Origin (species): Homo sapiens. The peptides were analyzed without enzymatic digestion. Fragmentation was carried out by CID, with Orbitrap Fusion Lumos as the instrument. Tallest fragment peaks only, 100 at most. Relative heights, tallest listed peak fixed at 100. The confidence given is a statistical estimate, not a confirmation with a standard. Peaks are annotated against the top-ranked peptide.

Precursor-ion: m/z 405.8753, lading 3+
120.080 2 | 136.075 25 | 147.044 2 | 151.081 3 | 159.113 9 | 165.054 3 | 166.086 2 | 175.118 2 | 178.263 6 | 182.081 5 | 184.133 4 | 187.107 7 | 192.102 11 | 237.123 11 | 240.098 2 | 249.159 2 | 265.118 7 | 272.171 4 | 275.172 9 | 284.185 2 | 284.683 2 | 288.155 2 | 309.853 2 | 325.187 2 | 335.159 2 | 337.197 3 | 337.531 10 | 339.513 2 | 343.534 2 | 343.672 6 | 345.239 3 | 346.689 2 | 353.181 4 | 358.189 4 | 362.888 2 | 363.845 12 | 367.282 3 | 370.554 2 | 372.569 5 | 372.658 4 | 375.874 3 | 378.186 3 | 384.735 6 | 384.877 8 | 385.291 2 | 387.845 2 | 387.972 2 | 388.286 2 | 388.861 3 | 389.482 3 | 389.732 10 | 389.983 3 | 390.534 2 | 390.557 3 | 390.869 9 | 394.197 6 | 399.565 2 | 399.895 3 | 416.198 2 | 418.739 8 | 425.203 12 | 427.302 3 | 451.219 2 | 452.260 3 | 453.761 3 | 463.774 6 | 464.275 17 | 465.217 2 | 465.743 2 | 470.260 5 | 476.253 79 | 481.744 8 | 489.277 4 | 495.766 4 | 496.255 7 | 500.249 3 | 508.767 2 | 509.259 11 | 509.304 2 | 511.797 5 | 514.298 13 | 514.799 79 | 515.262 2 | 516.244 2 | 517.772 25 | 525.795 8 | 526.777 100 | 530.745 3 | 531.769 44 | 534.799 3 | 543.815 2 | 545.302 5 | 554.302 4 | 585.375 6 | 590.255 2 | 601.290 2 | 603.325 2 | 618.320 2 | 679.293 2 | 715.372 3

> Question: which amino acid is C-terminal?
Residue: tyrosine (Y).

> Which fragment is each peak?
y1 = 182.08 | y4 = 496.26 | y7 2+ = 418.74 | y8 2+ = 476.25 | y9 2+ = 526.78 | b2 = 265.12 | b9 2+ = 517.77 | b5-NH3 = 590.26 | b8-NH3 2+ = 465.74 | b9-H2O 2+ = 508.77 | b9-NH3 2+ = 509.26 | a2 = 237.12 | Y immonium = 136.08

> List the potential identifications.
1) YTDRALRASY	99%

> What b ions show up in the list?
b2 and b9.

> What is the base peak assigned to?
m/z 526.777, ion y9 2+, the last 9 residues (TDRALRASY), charge 2+.

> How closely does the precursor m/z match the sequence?
The computed m/z is 405.8754; the error is therefore -0.3 ppm.